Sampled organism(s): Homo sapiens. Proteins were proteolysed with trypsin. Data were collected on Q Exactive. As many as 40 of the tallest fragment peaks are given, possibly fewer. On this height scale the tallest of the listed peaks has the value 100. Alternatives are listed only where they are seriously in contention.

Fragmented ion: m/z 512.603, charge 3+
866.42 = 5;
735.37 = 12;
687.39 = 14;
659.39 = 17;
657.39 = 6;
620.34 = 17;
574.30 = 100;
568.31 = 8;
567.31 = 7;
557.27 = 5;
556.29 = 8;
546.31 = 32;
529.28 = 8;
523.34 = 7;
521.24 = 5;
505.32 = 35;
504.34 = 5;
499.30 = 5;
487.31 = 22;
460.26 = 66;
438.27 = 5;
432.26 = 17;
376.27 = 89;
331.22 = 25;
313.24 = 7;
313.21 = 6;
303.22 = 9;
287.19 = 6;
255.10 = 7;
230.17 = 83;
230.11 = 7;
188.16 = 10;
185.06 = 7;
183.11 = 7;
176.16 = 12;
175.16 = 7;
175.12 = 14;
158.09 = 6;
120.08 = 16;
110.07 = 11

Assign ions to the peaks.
{"y1": 376.27, "y2": 505.32, "y3": 620.34, "y4": 735.37, "b1": 331.22, "b2": 460.26, "b3": 574.30, "b4": 687.39, "y2-H2O": 487.31, "b3-H2O": 556.29, "b3-NH3": 557.27, "a1": 303.22, "a2": 432.26, "a3": 546.31, "a4": 659.39, "intact tag": 230.17}

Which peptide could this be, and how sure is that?
(+229.16)-TENLNDDEK(+229.16)
Confidence: almost certain, 99%
Not ruled out: -

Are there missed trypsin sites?
No.

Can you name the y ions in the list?
y1, y2, y3 and y4.

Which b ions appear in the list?
b1, b2, b3 and b4.

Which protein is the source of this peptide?
Plastin-2 (LCP1, P13796), residues 571 to 579.